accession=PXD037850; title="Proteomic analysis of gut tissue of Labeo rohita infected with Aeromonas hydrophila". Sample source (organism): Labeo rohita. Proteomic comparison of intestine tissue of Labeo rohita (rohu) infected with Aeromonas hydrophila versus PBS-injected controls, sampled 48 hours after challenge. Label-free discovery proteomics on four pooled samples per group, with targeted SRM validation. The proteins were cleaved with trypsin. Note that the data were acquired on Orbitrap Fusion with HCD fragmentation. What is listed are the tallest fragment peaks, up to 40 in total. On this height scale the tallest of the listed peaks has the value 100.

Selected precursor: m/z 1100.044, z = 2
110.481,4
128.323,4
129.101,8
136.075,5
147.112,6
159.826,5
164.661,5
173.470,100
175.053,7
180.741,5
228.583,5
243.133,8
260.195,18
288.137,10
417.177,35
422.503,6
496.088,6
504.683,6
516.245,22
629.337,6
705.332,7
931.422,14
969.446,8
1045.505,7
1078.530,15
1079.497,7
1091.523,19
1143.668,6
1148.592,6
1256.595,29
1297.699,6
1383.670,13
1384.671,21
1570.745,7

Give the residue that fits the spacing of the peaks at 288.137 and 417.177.
That is a gap of 129.040, so it matches glutamate (E) (residue mass 129.043).

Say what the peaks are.
147.112: y1 +K, 260.195: y2 +I, 705.332: y7, 931.422: y9 +PE, 1256.595: y12 +PDL, 1384.671: y13 +K, 1570.745: y15 +GE, 175.053: b1 +(+43.01)-M, 288.137: b2 +L, 417.177: b3 +E, 516.245: b4 +V, 629.337: b5 +L, 129.101: y1-18, 1091.523: prec-17(2+), 243.133: internal LE

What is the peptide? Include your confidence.
(+43.01)-MLEVLGEKPDLPEGASDDIK
Match probability: 90%

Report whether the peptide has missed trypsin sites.
Missed sites: 0.